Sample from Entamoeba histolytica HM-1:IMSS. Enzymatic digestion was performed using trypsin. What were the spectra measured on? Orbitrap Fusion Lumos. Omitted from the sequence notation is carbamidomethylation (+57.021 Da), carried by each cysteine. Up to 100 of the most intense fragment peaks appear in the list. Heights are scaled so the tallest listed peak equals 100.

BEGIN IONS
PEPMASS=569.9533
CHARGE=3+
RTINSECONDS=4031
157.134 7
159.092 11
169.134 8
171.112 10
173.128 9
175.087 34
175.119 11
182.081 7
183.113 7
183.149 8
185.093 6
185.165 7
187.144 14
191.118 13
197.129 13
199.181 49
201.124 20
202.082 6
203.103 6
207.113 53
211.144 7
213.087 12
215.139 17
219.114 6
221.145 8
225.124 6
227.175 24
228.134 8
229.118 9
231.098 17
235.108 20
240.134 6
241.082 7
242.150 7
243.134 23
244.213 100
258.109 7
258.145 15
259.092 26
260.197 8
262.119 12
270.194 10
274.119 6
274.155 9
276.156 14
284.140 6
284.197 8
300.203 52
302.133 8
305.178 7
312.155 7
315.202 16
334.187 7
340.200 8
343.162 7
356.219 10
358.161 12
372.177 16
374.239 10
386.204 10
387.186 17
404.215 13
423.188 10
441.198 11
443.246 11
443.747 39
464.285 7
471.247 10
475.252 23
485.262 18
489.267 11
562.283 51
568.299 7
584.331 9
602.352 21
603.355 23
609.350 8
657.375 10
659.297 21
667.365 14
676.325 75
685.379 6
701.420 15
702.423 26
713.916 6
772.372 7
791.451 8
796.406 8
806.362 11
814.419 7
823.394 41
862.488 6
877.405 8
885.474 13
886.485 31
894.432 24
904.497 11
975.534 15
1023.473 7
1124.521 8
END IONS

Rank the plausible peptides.
ILEEVTEAFNSAQEK
Confidence in the match: 99%
Not ruled out: none close

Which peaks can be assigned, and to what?
a2 199.18
b2 227.18
y2-H2O 258.15
y2 276.16
int TEA 302.13
b3 356.22
int EEV 358.16
int LEE 372.18
y3-H2O 386.20
y3-NH3 387.19
y3 404.22
int LEEV 471.25
y4 475.25
b4 485.26
y5 562.28
b5 584.33
y6-NH3 659.30
b6-H2O 667.37
y6 676.33
b6 685.38
b7-H2O 796.41
y7-NH3 806.36
b7 814.42
y7 823.39
y8-NH3 877.41
y8 894.43
y9 1023.47
y10 1124.52

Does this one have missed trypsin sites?
None present.

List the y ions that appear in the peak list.
y2, y3, y4, y5, y6, y7, y8, y9 and y10.